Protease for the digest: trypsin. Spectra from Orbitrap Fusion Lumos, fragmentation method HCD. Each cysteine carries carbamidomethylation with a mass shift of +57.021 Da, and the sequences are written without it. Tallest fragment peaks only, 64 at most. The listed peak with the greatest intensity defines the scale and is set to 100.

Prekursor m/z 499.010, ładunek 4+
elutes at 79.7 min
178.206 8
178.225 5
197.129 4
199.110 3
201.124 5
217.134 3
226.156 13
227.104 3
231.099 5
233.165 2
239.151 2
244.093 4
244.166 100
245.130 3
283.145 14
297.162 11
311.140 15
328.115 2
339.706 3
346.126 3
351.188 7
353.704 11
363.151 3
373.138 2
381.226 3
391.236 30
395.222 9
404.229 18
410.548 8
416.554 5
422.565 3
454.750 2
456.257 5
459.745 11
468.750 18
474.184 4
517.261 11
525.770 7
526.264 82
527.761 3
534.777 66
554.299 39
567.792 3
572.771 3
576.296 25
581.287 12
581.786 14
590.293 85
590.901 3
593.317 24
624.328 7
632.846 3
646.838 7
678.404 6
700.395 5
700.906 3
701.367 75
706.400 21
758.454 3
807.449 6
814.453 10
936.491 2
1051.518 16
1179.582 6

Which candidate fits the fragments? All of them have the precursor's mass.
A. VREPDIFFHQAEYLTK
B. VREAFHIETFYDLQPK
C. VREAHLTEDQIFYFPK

C; VREAHLTEDQIFYFPK.

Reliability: 99%
Fragment assignments: 217.134 = internal-FP-CO, 226.156 = y2-H2O, 231.099 = internal-TE, 239.151 = b2-NH3, 244.093 = internal-DQ, 244.166 = y2, 245.130 = internal-FP, 283.145 = internal-FY-CO, 297.162 = b5 2+, 311.140 = internal-FY, 328.115 = internal-TED-H2O, 346.126 = internal-TED, 351.188 = y5 2+, 353.704 = b6 2+, 373.138 = internal-EDQ, 391.236 = y3, 395.222 = b7-H2O 2+, 404.229 = b7 2+, 456.257 = b4, 459.745 = b8-H2O 2+, 468.750 = b8 2+, 474.184 = internal-TEDQ, 517.261 = b9-H2O 2+, 526.264 = b9 2+, 554.299 = y4, 576.296 = b5-NH3, 581.287 = b10-H2O 2+, 581.786 = b10-H2O 2+ isotope, 590.293 = b10 2+, 593.317 = b5, 646.838 = b11 2+, 678.404 = a6, 701.367 = y5, 706.400 = b6, 807.449 = b7, 814.453 = y6, 936.491 = b8, 1051.518 = b9, 1179.582 = b10